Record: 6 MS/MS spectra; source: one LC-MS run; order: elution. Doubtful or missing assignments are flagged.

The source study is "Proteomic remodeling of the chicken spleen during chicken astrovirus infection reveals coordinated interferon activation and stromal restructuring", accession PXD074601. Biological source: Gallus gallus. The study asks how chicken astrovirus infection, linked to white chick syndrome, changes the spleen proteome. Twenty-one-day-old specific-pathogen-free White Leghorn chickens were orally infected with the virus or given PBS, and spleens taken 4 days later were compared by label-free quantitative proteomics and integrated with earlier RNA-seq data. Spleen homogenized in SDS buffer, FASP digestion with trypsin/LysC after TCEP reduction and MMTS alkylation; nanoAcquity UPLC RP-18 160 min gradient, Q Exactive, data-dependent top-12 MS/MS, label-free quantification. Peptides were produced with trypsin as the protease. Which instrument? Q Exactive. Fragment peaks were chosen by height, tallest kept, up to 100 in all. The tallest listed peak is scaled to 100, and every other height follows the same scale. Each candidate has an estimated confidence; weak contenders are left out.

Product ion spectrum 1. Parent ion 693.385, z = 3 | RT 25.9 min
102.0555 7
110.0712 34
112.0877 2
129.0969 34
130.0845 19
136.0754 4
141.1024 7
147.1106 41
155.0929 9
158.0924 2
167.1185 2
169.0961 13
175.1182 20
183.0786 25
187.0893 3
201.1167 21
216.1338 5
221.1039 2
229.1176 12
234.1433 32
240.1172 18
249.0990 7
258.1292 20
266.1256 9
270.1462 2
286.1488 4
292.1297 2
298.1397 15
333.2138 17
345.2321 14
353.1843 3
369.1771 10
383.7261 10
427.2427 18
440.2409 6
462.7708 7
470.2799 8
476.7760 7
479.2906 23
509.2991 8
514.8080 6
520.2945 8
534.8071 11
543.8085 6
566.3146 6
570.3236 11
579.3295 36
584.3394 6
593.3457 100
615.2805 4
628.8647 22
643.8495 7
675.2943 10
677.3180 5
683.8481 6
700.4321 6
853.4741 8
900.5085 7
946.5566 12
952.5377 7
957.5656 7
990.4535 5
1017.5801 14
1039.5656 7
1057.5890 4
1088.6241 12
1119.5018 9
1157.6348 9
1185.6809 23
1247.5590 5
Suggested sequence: no reliable match

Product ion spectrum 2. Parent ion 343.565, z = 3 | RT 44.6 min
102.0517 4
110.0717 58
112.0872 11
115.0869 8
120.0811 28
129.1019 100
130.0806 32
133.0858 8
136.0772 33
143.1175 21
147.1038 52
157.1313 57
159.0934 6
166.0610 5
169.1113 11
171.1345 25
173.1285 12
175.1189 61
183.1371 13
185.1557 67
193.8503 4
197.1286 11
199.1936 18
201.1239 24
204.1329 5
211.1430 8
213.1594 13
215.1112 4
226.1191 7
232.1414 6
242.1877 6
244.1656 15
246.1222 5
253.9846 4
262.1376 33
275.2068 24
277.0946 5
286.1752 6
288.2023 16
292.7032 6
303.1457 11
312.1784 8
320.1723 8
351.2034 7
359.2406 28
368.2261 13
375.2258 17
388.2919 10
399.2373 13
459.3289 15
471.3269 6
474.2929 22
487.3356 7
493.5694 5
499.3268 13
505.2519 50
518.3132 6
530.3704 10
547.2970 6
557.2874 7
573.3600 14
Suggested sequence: KGLSLAALKK (prob. 65%); or something unlisted (prob. 35%)
Ion assignments:
| m/z | ion |
|---|---|
| 129.1019 | y1-18 |
| 275.2068 | y2 |
| 459.3289 | y4 |
| 244.1656 | y7^3+ |
| 499.3268 | b5 |
| 368.2261 | b4-18 |
| 388.2919 | y3 |
| 530.3704 | y5 |
| 471.3269 | a5 |

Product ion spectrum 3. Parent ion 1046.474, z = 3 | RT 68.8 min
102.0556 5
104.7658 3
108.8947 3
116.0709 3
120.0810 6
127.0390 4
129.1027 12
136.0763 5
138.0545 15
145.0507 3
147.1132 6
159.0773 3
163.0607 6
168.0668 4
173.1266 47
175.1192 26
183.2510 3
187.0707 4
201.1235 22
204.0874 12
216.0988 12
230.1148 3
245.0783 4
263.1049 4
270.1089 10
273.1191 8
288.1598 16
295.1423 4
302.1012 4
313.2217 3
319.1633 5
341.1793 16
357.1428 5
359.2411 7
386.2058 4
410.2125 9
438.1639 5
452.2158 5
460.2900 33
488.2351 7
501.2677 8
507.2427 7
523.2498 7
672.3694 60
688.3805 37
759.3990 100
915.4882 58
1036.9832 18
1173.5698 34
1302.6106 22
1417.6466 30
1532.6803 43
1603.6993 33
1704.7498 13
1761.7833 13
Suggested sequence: unidentified

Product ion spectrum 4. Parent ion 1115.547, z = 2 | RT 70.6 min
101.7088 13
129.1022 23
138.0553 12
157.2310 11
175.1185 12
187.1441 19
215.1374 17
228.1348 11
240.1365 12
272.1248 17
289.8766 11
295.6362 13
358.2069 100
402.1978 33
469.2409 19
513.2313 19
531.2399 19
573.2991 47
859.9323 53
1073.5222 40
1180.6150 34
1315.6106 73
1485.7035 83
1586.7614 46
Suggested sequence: ASDGVTLTGINQTGDQVSQPNK (prob. 90%)
Modifications: none; Explained intensity: 72%; Cleavages seen: 7 of 21; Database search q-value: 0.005; From protein: Protein kinase C and casein kinase substrate in neurons protein 2 (PACSIN2, O13154); Position in protein: 322-343
Ion assignments:
| m/z | ion |
|---|---|
| 358.2069 | y3 |
| 1485.7035 | y14 |
| 1315.6106 | y12 |
| 573.2991 | y5 |
| 1586.7614 | y15 |
| 1073.5222 | y10 |
| 129.1022 | y1-18 |
| 187.1441 | internal-TL-28 |
| 469.2409 | y4-17 |
| 531.2399 | b6 |
| 513.2313 | b6-18 |
| 272.1248 | internal-DGV |
| 215.1374 | internal-TL |
| 228.1348 | internal-IN |

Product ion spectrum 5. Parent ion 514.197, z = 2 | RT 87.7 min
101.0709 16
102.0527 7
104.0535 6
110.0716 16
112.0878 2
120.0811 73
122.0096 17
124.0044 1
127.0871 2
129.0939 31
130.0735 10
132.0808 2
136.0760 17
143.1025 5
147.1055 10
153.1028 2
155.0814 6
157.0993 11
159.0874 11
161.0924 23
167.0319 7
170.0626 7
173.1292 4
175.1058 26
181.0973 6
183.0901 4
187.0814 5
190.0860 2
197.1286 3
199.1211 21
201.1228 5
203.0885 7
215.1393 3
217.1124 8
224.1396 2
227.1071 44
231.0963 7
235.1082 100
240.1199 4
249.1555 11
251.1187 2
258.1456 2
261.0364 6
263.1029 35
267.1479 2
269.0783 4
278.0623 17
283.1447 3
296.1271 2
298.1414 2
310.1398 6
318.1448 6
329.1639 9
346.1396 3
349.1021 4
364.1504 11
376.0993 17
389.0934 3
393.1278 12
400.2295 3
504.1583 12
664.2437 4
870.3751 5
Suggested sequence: none found

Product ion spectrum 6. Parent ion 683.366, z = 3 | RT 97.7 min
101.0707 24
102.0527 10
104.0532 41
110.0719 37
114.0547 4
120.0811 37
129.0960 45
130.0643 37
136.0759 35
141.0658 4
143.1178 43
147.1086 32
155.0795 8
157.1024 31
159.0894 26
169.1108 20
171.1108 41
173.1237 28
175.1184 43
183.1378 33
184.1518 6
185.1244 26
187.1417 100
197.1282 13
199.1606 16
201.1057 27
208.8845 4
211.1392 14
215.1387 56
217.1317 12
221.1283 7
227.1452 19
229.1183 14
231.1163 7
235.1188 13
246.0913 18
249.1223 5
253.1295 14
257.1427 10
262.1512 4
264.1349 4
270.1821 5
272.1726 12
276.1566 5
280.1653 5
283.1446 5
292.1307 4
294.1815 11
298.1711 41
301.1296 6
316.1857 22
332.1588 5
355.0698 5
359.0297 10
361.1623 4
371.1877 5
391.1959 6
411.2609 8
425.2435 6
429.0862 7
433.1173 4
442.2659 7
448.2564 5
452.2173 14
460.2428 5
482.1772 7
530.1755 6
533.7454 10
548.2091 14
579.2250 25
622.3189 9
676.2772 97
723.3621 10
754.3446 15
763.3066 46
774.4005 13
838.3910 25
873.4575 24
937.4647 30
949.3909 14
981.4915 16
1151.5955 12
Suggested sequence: none found